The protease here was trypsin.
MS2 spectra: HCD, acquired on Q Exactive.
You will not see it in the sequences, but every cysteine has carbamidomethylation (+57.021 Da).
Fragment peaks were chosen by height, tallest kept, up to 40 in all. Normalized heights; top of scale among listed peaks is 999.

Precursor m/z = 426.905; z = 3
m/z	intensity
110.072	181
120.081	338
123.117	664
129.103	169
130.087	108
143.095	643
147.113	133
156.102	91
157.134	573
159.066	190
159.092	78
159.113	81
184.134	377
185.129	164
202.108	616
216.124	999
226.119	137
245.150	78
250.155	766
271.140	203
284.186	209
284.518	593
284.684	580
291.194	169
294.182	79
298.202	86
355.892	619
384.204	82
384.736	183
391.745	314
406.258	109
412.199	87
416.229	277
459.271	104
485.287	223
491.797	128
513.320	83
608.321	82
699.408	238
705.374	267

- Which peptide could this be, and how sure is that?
  ALFK[GG]PGAWFK
Est. probability: 0.99

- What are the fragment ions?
  immonium F 120.081, y1-H2O 129.103, y1-NH3 130.087, y1 147.113, a2 157.134, immonium W 159.092, b2 185.129, y2 294.182, y5 608.321, y6 705.374